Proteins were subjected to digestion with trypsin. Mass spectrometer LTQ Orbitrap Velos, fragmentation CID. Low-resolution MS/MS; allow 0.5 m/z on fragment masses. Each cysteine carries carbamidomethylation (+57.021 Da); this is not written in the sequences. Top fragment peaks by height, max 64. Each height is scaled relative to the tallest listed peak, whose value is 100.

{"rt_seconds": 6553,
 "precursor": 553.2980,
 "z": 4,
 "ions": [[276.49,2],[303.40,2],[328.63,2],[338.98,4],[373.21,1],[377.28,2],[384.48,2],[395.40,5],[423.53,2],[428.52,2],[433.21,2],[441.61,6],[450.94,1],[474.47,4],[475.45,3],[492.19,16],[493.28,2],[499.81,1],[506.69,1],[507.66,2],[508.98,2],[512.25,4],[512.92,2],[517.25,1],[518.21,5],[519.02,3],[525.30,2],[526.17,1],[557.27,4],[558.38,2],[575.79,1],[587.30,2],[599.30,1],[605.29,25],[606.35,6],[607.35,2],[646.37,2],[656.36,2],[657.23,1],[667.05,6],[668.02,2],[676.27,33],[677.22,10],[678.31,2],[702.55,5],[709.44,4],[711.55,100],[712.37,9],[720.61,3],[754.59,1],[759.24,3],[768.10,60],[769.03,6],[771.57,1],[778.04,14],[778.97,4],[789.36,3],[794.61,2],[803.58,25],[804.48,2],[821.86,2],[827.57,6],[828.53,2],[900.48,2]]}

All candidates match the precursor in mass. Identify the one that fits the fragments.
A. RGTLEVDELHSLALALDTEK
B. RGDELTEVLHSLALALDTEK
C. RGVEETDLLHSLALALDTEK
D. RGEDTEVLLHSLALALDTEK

Candidate A. Matching the b and y ions to the spectrum gives 29 for A, 21 for B, 23 for C and 23 for D.

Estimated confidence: firm, 99%
Peak identities: 492.19 = y(4), 493.28 = y(4) M+1, 557.27 = b(5), 558.38 = b(5) M+1, 605.29 = y(5), 606.35 = y(5) M+1, 656.36 = b(6), 657.23 = b(6) M+1, 676.27 = y(6), 677.22 = y(6) M+1, 711.55 = b(13)++, 768.10 = b(14)++, 778.04 = y(14)++, 789.36 = y(7), 803.58 = b(15)++, 827.57 = y(15)++